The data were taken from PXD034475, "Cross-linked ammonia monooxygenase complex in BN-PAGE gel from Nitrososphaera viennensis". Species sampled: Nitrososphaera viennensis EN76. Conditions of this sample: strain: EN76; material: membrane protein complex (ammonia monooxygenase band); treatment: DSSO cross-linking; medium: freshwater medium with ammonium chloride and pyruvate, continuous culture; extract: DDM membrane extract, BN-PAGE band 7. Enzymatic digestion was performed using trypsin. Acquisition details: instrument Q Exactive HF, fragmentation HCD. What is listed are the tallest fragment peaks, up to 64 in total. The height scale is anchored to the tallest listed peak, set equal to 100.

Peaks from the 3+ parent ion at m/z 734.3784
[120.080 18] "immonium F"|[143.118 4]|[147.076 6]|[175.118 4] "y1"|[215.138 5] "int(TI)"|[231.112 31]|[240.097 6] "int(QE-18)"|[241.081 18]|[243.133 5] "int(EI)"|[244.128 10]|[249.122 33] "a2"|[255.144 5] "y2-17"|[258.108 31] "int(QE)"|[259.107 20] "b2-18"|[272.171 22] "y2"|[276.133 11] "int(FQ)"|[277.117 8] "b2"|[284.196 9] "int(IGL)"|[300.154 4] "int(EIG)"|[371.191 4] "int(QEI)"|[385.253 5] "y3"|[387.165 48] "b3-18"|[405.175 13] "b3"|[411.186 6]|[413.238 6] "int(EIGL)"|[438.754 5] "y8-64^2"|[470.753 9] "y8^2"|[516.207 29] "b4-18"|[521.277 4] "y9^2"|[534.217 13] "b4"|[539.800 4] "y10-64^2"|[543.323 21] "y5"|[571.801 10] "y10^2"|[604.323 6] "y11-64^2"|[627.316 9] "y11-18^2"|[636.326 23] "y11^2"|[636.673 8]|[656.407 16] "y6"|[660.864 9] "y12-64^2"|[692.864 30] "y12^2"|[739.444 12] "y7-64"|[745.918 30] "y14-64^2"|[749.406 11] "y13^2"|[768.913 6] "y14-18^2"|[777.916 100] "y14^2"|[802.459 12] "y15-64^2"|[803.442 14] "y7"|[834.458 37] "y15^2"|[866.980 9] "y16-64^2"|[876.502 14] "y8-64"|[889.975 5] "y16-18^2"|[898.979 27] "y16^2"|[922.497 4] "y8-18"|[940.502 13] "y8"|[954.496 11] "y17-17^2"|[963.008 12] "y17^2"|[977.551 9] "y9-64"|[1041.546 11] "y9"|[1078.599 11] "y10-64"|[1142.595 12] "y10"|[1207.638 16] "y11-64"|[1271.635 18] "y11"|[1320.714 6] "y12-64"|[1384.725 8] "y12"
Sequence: EFQEIGLIETTHM(ox)IGTIPR 99%
Mods: oxidation on M13
Elemental formula: C97H157N25O31S
Precursor mass error: -2.9 ppm
Intensity explained: 91%
Cleavages seen: 16 of 18
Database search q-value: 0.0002
Source protein: Putative iron/lead transporter (NVIE_013460, A0A060HJ83)
Residues: 690-708
Protein's organism: Nitrososphaera viennensis
Neutral mass: 2200.113 Da
Order taken from the database: E1-F2, G15-T16